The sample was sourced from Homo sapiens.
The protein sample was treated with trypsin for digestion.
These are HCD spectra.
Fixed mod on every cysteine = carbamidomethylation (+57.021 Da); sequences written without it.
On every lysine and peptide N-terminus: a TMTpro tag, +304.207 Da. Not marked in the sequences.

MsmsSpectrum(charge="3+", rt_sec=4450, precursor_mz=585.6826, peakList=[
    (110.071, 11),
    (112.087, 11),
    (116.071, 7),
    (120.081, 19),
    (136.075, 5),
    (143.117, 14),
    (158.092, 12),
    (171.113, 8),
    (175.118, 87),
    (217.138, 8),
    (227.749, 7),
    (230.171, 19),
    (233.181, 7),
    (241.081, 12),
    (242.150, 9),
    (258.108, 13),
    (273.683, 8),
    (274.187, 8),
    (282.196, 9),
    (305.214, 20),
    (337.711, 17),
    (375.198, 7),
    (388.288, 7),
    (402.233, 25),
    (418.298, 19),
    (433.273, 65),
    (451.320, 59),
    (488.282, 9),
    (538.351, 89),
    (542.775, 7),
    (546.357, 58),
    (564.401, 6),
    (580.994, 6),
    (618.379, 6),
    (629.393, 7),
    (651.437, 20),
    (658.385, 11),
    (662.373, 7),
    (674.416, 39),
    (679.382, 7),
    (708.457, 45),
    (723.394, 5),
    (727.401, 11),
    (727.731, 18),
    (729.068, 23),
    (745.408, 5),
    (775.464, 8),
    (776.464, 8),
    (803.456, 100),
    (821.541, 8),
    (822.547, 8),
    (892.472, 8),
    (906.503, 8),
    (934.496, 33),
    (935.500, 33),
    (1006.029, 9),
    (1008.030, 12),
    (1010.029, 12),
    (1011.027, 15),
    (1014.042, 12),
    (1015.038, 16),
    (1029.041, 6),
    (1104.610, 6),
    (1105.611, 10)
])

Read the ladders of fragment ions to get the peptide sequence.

The precursor m/z of 585.6826 at charge 3+ translates to a neutral mass of 1754.026 Da.

y ladder (C-terminus first), start = water + proton (19.018):
y1 451.320: +432.302 = K(+304.21)
y2 538.351: +87.031 = S
y3 651.437: +113.086 = L/I
y4 708.457: +57.020 = G
y5 821.541: +113.084 = L/I
Last y ion to MH+: 933.49 = an open gap

b series from the N-terminal end, starting value H+ (1.007):
b1 433.273: +432.266 = Q with the terminal +304.21
b2 546.357: +113.084 = L/I
b3 674.416: +128.059 = Q
b4 803.456: +129.040 = E
b5 934.496: +131.040 = M
b7 1104.610: +170.114 = tentatively A + V, or G + L/I, order unknown
Delta (MH+ - H2O - last b): 632.41 = an open gap

The match is the peptide QLQEMLGLSK. Its calculated mass is 1754.026 Da. The ladders do not distinguish L from I.

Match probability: 0.99
Peaks accounted for:
| m/z | ion |
|---|---|
| 143.117 | internal LG-CO |
| 171.113 | internal LG |
| 242.150 | internal LQ |
| 258.108 | internal QE |
| 305.214 | cleaved tag |
| 433.273 | b1 |
| 451.320 | y1 |
| 538.351 | y2 |
| 546.357 | b2 |
| 651.437 | y3 |
| 674.416 | b3 |
| 708.457 | y4 |
| 775.464 | a4 |
| 776.464 | a4 13C |
| 803.456 | b4 |
| 821.541 | y5 |
| 906.503 | a5 |
| 934.496 | b5 |
| 935.500 | b5 13C |
| 1104.610 | b7 |